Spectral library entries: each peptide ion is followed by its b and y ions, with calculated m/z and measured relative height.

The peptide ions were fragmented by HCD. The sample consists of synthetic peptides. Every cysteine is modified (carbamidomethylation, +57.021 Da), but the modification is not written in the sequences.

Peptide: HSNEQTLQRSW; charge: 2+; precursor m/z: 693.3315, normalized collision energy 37
205.097,59 y1 / 225.098,918 b2 / 292.129,92 y2 / 339.141,82 b3 /
349.149,9 b6²⁺ / 448.230,181 y3 / 468.184,143 b4 / 547.771,81 b9²⁺ /
576.289,205 y4 / 591.286,116 b10²⁺ / 596.242,73 b5 / 689.373,201 y5 /
697.290,55 b6 / 790.421,287 y6 / 810.374,39 b7 / 918.479,334 y7 /
938.433,23 b8 / 1047.522,242 y8 / 1161.565,594 y9 / 1248.597,1000 y10

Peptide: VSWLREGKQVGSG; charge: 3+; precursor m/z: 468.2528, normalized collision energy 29
187.108,107 b2 / 220.093,20 y3 / 319.161,28 y4 / 447.220,11 y5 /
459.244,29 y9²⁺ / 478.769,7 b8²⁺ / 515.786,117 y10²⁺ / 542.799,70 b9²⁺ /
608.825,519 y11²⁺ / 620.844,9 b11²⁺ / 632.336,9 y7 / 652.341,1000 y12²⁺ /
761.379,6 y8 / 917.480,11 y9 / 956.531,6 b8 / 1030.564,10 y10 /
1084.590,6 b9

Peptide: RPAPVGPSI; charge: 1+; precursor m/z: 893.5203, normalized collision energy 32
254.161,302 b2 / 316.187,166 y3 / 325.198,218 b3 / 373.208,175 y4 /
569.329,1000 y6 / 578.341,256 b6 / 640.366,401 y7 / 737.419,314 y8 /
762.426,362 b8

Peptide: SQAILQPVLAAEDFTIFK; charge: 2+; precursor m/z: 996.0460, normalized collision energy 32
147.113,47 y1 / 216.098,463 b2 / 287.135,1000 b3 / 294.181,95 y2 /
400.219,502 b4 / 513.303,122 b5 / 655.381,76 y5 / 970.488,83 y8 /
1041.525,117 y9 / 1154.609,117 y10 / 1350.730,629 y12 / 1591.873,87 y14

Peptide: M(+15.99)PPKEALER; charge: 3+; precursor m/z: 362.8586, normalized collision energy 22
152.584,3 y2²⁺ / 175.119,66 y1 / 209.126,63 y3²⁺ / 235.625,7 b4²⁺ /
244.645,34 y4²⁺ / 245.095,21 b2 / 300.147,21 b5²⁺ / 304.162,351 y2 /
309.166,8 y5²⁺ / 335.665,40 b6²⁺ / 373.214,62 y6²⁺ / 392.207,10 b7²⁺ /
417.246,254 y3 / 421.740,781 y7²⁺ / 456.728,3 b8²⁺ / 470.267,1000 y8²⁺ /
488.283,175 y4 / 617.325,89 y5 / 670.323,20 b6 / 745.420,26 y6 /
783.407,3 b7 / 842.473,23 y7

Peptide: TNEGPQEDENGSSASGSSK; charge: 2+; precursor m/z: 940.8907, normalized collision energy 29
216.098,521 b2 / 234.145,173 y2 / 321.177,190 y3 / 345.140,449 b3 /
378.198,511 y4 / 402.162,243 b4 / 465.230,700 y5 / 536.267,339 y6 /
623.299,414 y7 / 710.332,163 y8 / 740.313,1000 y15²⁺ / 756.316,172 b7 /
767.353,575 y9 / 768.824,544 y16²⁺ / 833.345,489 y17²⁺ / 881.396,674 y10 /
1010.439,396 y11 / 1125.465,760 y12 / 1254.508,619 y13 / 1479.619,241 y15 /
1536.641,440 y16

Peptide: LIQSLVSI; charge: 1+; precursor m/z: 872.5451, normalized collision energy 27
219.134,75 y2 / 227.175,263 b2 / 318.202,62 y3 / 355.234,725 b3 /
431.286,29 y4 / 442.266,1000 b4 / 518.318,44 y5 / 555.350,632 b5 /
646.377,103 y6 / 654.419,529 b6 / 741.451,142 b7

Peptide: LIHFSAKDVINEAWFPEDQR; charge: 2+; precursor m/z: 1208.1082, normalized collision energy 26
175.119,104 y1 / 303.178,1000 y2 / 364.234,265 b3 / 511.303,117 b4 /
644.300,814 y5 / 669.372,99 b6 / 791.368,443 y6 / 797.467,163 b7 /
912.494,272 b8 / 977.448,102 y7 / 1048.485,239 y8 / 1095.024,330 y18²⁺ /
1124.646,111 b10 / 1291.570,103 y10

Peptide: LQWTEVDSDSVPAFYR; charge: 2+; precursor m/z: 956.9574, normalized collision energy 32
175.119,173 y1 / 242.150,839 b2 / 338.182,140 y2 / 428.229,186 b3 /
653.341,1000 y5 / 839.441,526 y7 / 1041.500,659 y9 / 1156.527,738 y10 /
1255.595,529 y11 / 1384.638,385 y12 / 1485.686,415 y13 / 1671.765,247 y14

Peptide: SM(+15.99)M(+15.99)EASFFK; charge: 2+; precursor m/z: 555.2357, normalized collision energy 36
147.113,869 y1 / 235.075,690 b2 / 294.181,1000 y2 / 382.110,139 b3 /
438.202,80 y7²⁺ / 441.250,387 y3 / 511.153,66 b4 / 511.720,67 y8²⁺ /
528.282,462 y4 / 582.190,41 b5 / 599.319,729 y5 / 728.361,605 y6 /
875.397,491 y7

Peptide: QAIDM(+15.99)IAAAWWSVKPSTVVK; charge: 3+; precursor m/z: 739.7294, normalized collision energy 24
147.113,102 y1 / 200.103,239 b2 / 246.181,51 y2 / 313.187,209 b3 /
428.214,22 b4 / 472.792,42 y9²⁺ / 565.832,89 y10²⁺ / 630.382,175 y6 /
658.872,176 y11²⁺ / 688.333,49 b6 / 694.390,160 y12²⁺ / 729.909,423 y13²⁺ /
758.477,97 y7 / 765.427,1000 y14²⁺ / 821.969,451 y15²⁺ / 857.545,29 y8 /
895.487,201 y16²⁺ / 901.445,52 b9 / 944.578,133 y9 / 953.001,384 y17²⁺ /
1009.543,183 y18²⁺ / 1045.061,28 y19²⁺ / 1130.657,48 y10 / 1316.736,32 y11 /
1387.773,24 y12

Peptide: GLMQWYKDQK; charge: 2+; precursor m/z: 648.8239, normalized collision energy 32
147.113,311 y1 / 171.113,402 b2 / 275.171,680 y2 / 302.153,317 b3 /
390.198,458 y3 / 430.212,152 b4 / 434.222,30 y6²⁺ / 498.251,153 y7²⁺ /
511.742,7 b8²⁺ / 518.293,466 y4 / 563.771,538 y8²⁺ / 575.771,6 b9²⁺ /
616.291,186 b5 / 620.313,67 y9²⁺ / 681.357,706 y5 / 779.354,80 b6 /
867.436,1000 y6 / 907.449,16 b7 / 995.495,318 y7 / 1022.476,401 b8 /
1126.535,273 y8 / 1150.535,75 b9

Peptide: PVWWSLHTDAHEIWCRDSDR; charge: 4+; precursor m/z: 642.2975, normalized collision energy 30
175.119,242 y1 / 197.128,367 b2 / 377.178,109 y3 / 383.208,54 b3 /
482.218,35 y11³⁺ / 554.254,141 y8²⁺ / 599.929,272 y14³⁺ / 618.775,58 y9²⁺ /
637.624,65 y15³⁺ / 666.634,344 y16³⁺ / 722.823,253 y11²⁺ / 728.661,476 y17³⁺ /
780.336,218 y12²⁺ / 790.687,1000 y18³⁺ / 823.710,216 y19³⁺ / 830.860,474 y13²⁺ /
899.390,399 y14²⁺ / 955.932,190 y15²⁺ / 999.448,426 y16²⁺ / 1092.487,63 y17²⁺

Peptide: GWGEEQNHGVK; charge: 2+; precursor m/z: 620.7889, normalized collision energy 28
147.113,148 y1 / 244.108,649 b2 / 246.181,40 y2 / 301.130,130 b3 /
303.203,157 y3 / 430.172,47 b4 / 440.262,101 y4 / 470.728,50 y8²⁺ /
499.239,556 y9²⁺ / 554.305,123 y5 / 559.215,29 b5 / 592.278,155 y10²⁺ /
682.363,165 y6 / 801.316,19 b7 / 811.406,305 y7 / 938.375,83 b8 /
940.448,144 y8 / 995.397,35 b9 / 997.470,1000 y9 / 1094.465,194 b10